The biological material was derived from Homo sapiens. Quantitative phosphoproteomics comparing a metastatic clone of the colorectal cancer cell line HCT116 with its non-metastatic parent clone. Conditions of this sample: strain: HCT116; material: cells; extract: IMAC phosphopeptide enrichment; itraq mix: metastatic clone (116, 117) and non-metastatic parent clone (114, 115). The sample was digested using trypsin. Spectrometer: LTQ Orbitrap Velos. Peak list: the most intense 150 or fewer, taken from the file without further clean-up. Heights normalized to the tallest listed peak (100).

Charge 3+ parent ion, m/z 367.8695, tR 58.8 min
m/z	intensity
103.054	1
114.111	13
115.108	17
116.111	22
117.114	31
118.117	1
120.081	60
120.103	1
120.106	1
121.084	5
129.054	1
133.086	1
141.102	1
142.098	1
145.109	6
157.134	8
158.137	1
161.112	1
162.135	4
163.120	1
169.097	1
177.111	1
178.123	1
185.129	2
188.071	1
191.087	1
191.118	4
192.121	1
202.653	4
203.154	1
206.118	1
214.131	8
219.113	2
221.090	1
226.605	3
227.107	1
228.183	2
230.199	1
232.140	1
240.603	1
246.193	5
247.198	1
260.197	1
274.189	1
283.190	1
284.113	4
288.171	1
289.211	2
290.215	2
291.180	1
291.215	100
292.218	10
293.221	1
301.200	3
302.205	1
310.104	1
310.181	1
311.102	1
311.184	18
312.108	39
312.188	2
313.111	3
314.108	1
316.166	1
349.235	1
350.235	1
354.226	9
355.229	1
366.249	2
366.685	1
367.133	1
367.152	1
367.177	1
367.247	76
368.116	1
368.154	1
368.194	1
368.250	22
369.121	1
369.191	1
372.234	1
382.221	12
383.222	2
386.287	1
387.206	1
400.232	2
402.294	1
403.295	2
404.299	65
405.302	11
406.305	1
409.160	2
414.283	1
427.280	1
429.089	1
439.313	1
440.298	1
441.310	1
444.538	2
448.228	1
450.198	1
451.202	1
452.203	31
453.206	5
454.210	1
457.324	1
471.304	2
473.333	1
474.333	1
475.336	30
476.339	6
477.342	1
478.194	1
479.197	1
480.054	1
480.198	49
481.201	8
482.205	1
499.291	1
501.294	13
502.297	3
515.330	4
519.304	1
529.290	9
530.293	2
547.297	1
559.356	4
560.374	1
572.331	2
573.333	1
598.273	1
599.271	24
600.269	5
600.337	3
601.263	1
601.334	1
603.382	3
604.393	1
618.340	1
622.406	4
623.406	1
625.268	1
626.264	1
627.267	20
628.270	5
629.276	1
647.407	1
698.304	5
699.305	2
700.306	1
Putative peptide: (+144.10)-S(+79.97)PAFALK(+144.10)
Confidence in the match: 99%
Other contenders: -
Elemental formula: C43[13C]6H81N10[15N]2O14P | Monoisotopic mass: 1100.5875 Da | Error: -0.7 ppm | Cleavages seen: 6 of 6 | Protein match: Targeting protein for Xklp2 (TPX2, Q9ULW0) | Protein's organism: Homo sapiens | Observed mass: 1100.587 Da | Order not shown by the fragments: none
Assigned peaks: 114.111: reporter, 115.108: reporter, 116.111: reporter, 117.114: reporter, 118.117: reporter isotope, 120.081: Imm-F, 121.084: Imm-F isotope, 141.102: int. PA-28, 145.109: cleaved tag, 157.134: int. AL-28, 158.137: int. AL-28 isotope, 169.097: int. PA, 185.129: int. AL, 191.118: int. AF-28, 192.121: int. AF-28 isotope, 202.653: y2(2+), 203.154: y2(2+) isotope, 219.113: int. AF, 274.189: y1-17, 284.113: a1, 291.215: y1, 292.218: y1 isotope, 293.221: y1 2nd isotope, 311.184: b2-98, 312.108: b1, 312.188: b2-98 isotope, 313.111: b1 isotope, 316.166: int. PAF, 382.221: b3-98, 383.222: b3-98 isotope, 386.287: y2-18, 387.206: int. PAFA, 404.299: y2, 405.302: y2 isotope, 406.305: y2 2nd isotope, 409.160: b2, 452.203: a3, 453.206: a3 isotope, 454.210: a3 2nd isotope, 457.324: y3-18, 475.336: y3, 476.339: y3 isotope, 477.342: y3 2nd isotope, 480.198: b3, 481.201: b3 isotope, 482.205: b3 2nd isotope, 529.290: b4-98, 530.293: b4-98 isotope, 599.271: a4, 600.269: a4 isotope, 604.393: y4-18, 622.406: y4, 623.406: y4 isotope, 627.267: b4, 628.270: b4 isotope, 629.276: b4 2nd isotope, 698.304: b5, 699.305: b5 isotope, 700.306: b5 2nd isotope